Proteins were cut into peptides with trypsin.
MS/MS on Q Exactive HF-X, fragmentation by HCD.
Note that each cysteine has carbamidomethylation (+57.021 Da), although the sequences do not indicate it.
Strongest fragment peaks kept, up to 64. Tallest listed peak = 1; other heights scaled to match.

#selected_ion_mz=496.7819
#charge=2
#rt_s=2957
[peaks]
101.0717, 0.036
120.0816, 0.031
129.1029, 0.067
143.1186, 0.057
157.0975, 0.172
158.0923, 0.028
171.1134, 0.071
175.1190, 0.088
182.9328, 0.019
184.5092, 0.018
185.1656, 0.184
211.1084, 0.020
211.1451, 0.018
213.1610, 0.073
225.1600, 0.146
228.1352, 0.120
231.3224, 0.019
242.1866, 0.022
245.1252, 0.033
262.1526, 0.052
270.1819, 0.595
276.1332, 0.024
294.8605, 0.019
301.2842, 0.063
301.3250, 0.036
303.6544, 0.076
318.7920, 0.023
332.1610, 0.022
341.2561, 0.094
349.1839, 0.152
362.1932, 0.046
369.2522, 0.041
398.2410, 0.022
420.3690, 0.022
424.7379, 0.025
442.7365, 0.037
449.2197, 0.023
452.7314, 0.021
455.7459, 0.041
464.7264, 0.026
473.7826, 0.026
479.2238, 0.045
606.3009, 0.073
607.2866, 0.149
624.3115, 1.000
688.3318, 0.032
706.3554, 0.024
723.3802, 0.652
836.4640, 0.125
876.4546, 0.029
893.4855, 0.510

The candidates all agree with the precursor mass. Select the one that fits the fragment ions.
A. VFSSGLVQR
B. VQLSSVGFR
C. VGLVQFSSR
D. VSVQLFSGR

C fits best. Count the b and y ions that match: 2 for A, 3 for B, 11 for C and 2 for D.

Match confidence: firm
Fragment assignments: 101.0717: imm Q; 120.0816: imm F; 129.1029: a2; 143.1186: GL-28 internal; 157.0975: b2; 158.0923: y1-17; 171.1134: GL internal; 175.1190: y1; 185.1656: LV-28 internal; 213.1610: LV internal; 228.1352: VQ internal; 242.1866: a3; 245.1252: y2-17; 262.1526: y2; 270.1819: b3; 276.1332: QF internal; 303.6544: y5-18^2; 332.1610: y3-17; 341.2561: a4; 349.1839: y3; 362.1932: y6^2; 369.2522: b4; 398.2410: GLVQ internal; 479.2238: y4-17; 606.3009: y5-18; 607.2866: y5-17; 624.3115: y5; 706.3554: y6-17; 723.3802: y6; 836.4640: y7; 876.4546: y8-17; 893.4855: y8